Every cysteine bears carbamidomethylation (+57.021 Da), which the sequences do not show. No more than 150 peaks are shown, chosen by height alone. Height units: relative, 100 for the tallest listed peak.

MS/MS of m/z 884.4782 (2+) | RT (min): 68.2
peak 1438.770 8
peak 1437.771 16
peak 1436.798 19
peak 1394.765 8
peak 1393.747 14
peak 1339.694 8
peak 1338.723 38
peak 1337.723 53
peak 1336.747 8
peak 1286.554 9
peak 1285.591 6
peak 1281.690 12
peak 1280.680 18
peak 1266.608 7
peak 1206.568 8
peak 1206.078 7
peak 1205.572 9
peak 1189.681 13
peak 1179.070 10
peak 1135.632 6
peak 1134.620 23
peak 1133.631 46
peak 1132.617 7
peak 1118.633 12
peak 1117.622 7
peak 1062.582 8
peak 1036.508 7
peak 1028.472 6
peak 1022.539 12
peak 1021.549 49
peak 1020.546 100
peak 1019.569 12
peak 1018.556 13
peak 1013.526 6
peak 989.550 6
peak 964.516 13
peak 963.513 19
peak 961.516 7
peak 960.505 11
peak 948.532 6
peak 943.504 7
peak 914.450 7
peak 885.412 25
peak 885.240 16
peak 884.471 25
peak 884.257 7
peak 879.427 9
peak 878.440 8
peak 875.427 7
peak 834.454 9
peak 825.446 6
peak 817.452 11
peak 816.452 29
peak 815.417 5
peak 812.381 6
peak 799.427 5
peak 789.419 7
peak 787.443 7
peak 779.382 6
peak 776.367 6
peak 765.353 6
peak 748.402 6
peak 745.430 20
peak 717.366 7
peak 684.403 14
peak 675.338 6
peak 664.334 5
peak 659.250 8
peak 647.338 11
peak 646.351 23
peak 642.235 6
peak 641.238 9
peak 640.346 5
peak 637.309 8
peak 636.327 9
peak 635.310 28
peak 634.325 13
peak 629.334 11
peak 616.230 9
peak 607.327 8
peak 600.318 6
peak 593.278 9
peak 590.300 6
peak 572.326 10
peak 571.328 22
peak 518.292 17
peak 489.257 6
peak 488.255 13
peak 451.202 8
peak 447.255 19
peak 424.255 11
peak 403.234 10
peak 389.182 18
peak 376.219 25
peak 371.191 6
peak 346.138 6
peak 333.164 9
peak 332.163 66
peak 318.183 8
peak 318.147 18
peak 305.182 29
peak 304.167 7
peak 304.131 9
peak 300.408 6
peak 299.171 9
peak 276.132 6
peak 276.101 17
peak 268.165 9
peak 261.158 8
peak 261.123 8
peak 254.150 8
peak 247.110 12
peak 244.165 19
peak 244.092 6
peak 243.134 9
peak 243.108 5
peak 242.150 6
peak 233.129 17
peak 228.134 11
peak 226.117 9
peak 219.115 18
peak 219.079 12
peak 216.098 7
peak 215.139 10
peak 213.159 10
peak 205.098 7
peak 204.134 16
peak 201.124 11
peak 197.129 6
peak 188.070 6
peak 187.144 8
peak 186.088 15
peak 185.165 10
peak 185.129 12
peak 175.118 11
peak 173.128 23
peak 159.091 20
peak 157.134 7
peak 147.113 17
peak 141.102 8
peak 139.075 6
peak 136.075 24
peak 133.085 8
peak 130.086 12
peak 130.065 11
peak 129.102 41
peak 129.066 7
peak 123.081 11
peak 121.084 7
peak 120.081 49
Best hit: LAM[Oxidation]VGFLGFAVQAAATGK
Reliability: 0.99
Alternative assignments: n/a
Molecular formula: C81H130N20O22S
Calculated mass: 1766.9389 Da
Intensity explained: 51%
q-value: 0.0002
Measured neutral mass: 1766.942 Da
Order not fixed by the main ion series: L1-A2
Annotation: [(120.08, "imm F"), (121.08, "imm F isotope"), (129.10, "y1-H2O"), (130.09, "y1-NH3"), (147.11, "y1"), (157.13, "a2"), (185.13, "b2"), (204.13, "y2"), (205.10, "int GF"), (219.08, "int AM[Oxidation]"), (219.12, "int M[Oxidation]V-CO"), (228.13, "int VQ"), (247.11, "int M[Oxidation]V"), (261.16, "int FL"), (268.17, "b3-CH4SO"), (276.13, "int GFA"), (299.17, "int AVQ"), (304.13, "int M[Oxidation]VG"), (304.17, "a3"), (305.18, "y3"), (318.15, "int AM[Oxidation]V"), (318.18, "int GFL"), (332.16, "b3"), (333.16, "b3 isotope"), (376.22, "y4"), (424.26, "b5-CH4SO"), (447.26, "y5"), (451.20, "int M[Oxidation]VGF"), (488.26, "b5"), (489.26, "b5 isotope"), (518.29, "y6"), (629.33, "y7-NH3"), (646.35, "y7"), (684.40, "b7-CH4SO"), (745.43, "y8"), (748.40, "b7"), (799.43, "y9-NH3"), (816.45, "y9"), (817.45, "y9 isotope"), (884.47, "prec²⁺"), (963.51, "y10"), (964.52, "y10 isotope"), (1020.55, "y11"), (1021.55, "y11 isotope"), (1133.63, "y12"), (1280.68, "y13"), (1281.69, "y13 isotope"), (1337.72, "y14"), (1338.72, "y14 isotope"), (1436.80, "y15")]

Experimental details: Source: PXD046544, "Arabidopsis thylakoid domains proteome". Sample species: Arabidopsis thaliana. The digestion used trypsin. Fragmentation: HCD; instrument: Q Exactive.